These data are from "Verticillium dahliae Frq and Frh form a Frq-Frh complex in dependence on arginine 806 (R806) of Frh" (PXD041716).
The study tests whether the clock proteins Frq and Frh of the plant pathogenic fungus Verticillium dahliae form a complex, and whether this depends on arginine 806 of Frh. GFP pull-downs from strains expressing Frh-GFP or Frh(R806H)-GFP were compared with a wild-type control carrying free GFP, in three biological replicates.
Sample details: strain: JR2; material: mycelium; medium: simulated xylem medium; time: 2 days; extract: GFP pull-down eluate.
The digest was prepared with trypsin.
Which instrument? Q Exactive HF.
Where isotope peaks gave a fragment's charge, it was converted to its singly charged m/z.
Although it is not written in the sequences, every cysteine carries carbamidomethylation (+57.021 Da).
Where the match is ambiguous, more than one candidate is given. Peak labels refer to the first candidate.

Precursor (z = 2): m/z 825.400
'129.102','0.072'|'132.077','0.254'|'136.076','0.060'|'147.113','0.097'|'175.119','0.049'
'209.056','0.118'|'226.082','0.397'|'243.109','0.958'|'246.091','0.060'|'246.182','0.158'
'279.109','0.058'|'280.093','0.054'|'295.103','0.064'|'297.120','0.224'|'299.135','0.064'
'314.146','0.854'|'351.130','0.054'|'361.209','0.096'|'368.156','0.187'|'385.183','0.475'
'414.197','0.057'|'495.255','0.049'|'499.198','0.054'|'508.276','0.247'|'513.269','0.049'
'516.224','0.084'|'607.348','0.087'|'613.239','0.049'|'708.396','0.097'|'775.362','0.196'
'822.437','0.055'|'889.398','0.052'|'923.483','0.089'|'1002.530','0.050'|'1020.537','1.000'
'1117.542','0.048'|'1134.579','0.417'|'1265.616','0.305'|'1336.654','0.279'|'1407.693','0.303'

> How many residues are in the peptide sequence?
Residues: 15.

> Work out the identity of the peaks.
- 147.11: y1 +K
- 246.18: y2 +V
- 361.21: y3 +D
- 508.28: y4 +F
- 607.35: y5 +V
- 708.40: y6 +T
- 822.44: y7 +N
- 923.48: y8 +T
- 1020.54: y9 +P
- 1134.58: y10 +N
- 1265.62: y11 +M
- 1336.65: y12 +A
- 1407.69: y13 +A
- 243.11: b2 +NQ
- 314.15: b3 +A
- 385.18: b4 +A
- 516.22: b5 +M
- 129.10: y1-18
- 1002.53: y9-18
- 226.08: b2-17
- 297.12: b3-17
- 368.16: b4-17
- 499.20: b5-17
- 613.24: b6-17
- 246.09: int MN
- 414.20: int PTNT
- 513.27: int PTNTV

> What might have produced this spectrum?
NQAAMNPTNTVFDVK [0.99]

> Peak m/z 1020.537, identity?
m/z 1020.537 is y9: the last 9 residues (PTNTVFDVK), charge 1+.